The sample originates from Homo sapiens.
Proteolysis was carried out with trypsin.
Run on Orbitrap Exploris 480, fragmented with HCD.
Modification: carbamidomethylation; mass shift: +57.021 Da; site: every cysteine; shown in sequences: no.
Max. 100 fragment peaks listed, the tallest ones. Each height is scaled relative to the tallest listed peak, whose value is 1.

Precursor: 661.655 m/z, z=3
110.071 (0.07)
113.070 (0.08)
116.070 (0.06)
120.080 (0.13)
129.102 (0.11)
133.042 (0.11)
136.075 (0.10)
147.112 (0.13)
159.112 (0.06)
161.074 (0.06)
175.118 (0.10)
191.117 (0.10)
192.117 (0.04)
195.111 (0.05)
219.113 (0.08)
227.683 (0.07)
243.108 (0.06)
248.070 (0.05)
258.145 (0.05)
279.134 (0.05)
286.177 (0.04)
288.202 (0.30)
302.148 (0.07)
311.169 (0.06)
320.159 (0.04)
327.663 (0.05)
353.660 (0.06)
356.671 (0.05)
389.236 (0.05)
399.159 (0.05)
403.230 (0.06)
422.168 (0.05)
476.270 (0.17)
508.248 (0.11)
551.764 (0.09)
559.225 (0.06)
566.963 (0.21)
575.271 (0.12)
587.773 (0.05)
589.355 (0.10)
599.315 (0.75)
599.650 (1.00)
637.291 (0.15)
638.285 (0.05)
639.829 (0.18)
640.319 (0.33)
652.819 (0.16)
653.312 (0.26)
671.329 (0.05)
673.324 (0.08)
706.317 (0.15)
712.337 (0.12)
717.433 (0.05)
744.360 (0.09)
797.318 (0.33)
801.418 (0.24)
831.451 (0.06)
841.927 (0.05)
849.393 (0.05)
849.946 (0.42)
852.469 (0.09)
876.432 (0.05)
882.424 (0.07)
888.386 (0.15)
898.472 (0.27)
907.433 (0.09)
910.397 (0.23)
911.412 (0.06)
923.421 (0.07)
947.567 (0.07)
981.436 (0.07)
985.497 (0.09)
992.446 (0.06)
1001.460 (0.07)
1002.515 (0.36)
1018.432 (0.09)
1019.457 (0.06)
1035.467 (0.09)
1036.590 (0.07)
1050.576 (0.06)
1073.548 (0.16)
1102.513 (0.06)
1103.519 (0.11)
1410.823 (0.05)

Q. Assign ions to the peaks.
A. 110.071 -> H immonium | 129.102 -> y1-H2O | 133.042 -> C(cam) immonium | 147.112 -> y1 | 243.108 -> int. AGN | 258.145 -> y2-H2O | 286.177 -> y5-H2O++ | 389.236 -> y3 | 399.159 -> b6++ | 476.270 -> y4 | 508.248 -> b4 | 589.355 -> y5 | 637.291 -> b5 | 797.318 -> b6 | 831.451 -> y7 | 910.397 -> b7 | 981.436 -> b8 | 985.497 -> y9-NH3 | 1002.515 -> y9 | 1073.548 -> y10

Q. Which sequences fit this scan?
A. HQLEECLAGNNQLSLEK
Conf.: very high, 99%
Could also be: none